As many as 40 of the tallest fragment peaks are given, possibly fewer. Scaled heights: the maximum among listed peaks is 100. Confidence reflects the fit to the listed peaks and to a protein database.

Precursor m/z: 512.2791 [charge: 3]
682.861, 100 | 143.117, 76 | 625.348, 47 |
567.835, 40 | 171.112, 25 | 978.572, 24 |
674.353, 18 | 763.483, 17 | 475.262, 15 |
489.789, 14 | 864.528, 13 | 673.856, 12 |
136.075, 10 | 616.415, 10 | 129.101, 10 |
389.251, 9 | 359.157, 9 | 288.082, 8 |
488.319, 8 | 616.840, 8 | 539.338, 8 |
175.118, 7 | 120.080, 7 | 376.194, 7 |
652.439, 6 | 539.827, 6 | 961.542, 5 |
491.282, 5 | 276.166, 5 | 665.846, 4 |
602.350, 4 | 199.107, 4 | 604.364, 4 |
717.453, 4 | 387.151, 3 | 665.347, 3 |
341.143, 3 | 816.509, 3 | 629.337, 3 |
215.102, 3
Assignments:
175.118  y1 +R
276.166  y2 +T
389.251  y3 +L
488.319  y4 +V
616.415  y5 +K
763.483  y6 +F
864.528  y7 +T
978.572  y8 +N
489.789  y8++
567.835  y10++ +GV
625.348  y11++ +D
682.861  y12++ +D
171.112  b2 +AV
961.542  y8-NH3
616.840  y11-NH3++
673.856  y12-H2O++
674.353  y12-NH3++
143.117  a2
215.102  internal VD
288.082  internal DDG
387.151  internal VDDG
120.080  immonium F
Sequences that fit:
* AVDDGVNTFKVLTR (99%)
Modified residues: none | Molecular formula: C67H111N19O22 | Bond coverage: 11 of 13 | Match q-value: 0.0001 | Source protein: T-complex protein 1 subunit theta (CCT8, P50990) | Species: Homo sapiens | Observed mass: 1533.815 Da

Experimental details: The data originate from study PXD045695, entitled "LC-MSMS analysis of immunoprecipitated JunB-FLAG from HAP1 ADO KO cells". Taxon: Homo sapiens. Conditions of this sample: strain: HAP1; material: cells; genotype: ADO knockout, transfected with JUNB-FLAG plasmid; health: chronic myelogenous leukemia derived cell line; treatment: non-targeting control siRNA; dose: 25 nM siRNA; medium: IMDM; extract: JUNB-FLAG immunoprecipitation (Flag-Trap), Arg-C digest. Instrument used: Orbitrap Eclipse. Fragmentation used: HCD.